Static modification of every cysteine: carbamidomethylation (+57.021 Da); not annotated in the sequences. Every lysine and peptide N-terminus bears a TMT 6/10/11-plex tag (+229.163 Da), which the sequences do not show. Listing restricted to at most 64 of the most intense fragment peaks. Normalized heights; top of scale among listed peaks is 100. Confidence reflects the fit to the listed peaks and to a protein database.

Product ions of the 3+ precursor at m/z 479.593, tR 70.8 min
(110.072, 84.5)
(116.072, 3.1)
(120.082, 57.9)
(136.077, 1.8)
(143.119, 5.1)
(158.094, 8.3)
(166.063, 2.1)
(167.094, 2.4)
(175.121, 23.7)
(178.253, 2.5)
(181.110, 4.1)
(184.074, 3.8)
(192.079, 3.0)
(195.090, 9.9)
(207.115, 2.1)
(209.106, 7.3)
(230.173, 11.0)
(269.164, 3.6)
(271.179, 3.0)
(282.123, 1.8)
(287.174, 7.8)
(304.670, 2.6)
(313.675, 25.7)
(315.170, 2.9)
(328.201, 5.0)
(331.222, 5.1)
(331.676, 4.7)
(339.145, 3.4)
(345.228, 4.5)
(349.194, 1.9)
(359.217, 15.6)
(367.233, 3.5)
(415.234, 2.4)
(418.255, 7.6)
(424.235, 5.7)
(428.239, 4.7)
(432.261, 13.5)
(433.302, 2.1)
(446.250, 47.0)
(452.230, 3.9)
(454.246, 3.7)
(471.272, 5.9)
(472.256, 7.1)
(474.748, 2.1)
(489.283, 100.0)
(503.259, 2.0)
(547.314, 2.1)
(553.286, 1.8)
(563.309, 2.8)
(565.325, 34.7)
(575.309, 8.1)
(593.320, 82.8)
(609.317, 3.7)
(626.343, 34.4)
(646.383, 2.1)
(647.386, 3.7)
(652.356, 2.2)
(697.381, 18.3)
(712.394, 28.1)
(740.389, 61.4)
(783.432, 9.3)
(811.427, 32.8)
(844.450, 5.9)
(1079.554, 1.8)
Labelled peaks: 175.121 -> y1 +R | 345.228 -> y3 +GI | 432.261 -> y4 +S | 489.283 -> y5 +G | 626.343 -> y6 +H | 313.675 -> y6^2+ | 697.381 -> y7 +A | 349.194 -> y7^2+ | 844.450 -> y8 +F | 359.217 -> b1 +E | 446.250 -> b2 +S | 593.320 -> b3 +F | 740.389 -> b4 +F | 811.427 -> b5 +A | 474.748 -> b6^2+ +H | 503.259 -> b7^2+ +G | 158.094 -> y1-NH3 | 271.179 -> y2-NH3 | 328.201 -> y3-NH3 | 415.234 -> y4-NH3 | 471.272 -> y5-H2O | 472.256 -> y5-NH3 | 609.317 -> y6-NH3 | 304.670 -> y6-H2O^2+ | 428.239 -> b2-H2O | 575.309 -> b3-H2O | 331.222 -> a1 | 418.255 -> a2 | 565.325 -> a3 | 712.394 -> a4 | 783.432 -> a5 | 167.094 -> internal HG-CO | 181.110 -> internal AH-CO | 195.090 -> internal HG | 209.106 -> internal AH | 282.123 -> internal HGS | 315.170 -> internal GSGI | 339.145 -> internal HGSG | 110.072 -> imm(H) | 120.082 -> imm(F) | 230.173 -> tag ion
Putative IDs:
- ESFFAHGSGIR, 99%
Mods: only the fixed ones; Formula: C62[13C]4H98N17[15N]O18; Intensity explained: 91%; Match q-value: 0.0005; Residues the ladder does not order: G9-I10

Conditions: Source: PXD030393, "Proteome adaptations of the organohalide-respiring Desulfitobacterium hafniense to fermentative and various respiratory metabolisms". Species sampled: Desulfitobacterium hafniense DCB-2. Cell pellets sonicated, SDS-solubilised, FASP digestion with Lys-C/trypsin, TMT10plex labelling, pooled, OFF-Gel fractionation into 12 fractions; nano RP C18 LC on Orbitrap Fusion Lumos, top-speed DDA with HCD. The protein sample was treated with trypsin for digestion. MS/MS on Orbitrap Fusion Lumos, fragmentation by HCD.